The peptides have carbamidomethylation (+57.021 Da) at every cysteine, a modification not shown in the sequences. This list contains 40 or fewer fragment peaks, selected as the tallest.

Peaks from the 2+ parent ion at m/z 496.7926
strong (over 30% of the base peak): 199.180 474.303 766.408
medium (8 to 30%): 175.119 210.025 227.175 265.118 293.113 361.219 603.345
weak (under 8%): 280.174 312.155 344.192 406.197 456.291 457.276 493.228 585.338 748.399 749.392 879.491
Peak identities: y1 +R at 175.12, y3 +SV at 361.22, y4 +L at 474.30, y5 +E at 603.35, y6 +Y at 766.41, y7 +I at 879.49, b2 +LI at 227.18, y3-NH3 at 344.19, y4-H2O at 456.29, y4-NH3 at 457.28, y5-H2O at 585.34, y6-H2O at 748.40, a2 at 199.18, internal-YE-CO at 265.12, internal-YE at 293.11, internal-IYE at 406.20, internal-YELS at 493.23
Possible identities:
#1 LIYELSVR (confidence 99%)
Chemical formula: C46H77N11O13 | Calculated monoisotopic mass: 991.5702 Da | Bonds covered: 6 of 7 | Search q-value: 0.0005 | Taxon: Salmo salar | Observed mass: 991.571 Da

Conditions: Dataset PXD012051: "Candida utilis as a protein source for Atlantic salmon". The sample comes from Salmo salar. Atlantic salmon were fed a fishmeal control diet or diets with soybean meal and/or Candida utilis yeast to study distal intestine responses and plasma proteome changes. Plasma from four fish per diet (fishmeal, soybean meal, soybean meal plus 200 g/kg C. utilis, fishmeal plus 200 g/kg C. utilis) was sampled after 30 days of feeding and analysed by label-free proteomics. Recorded for this sample: material: blood plasma. The protease used was trypsin. The instrument in this experiment was Q Exactive.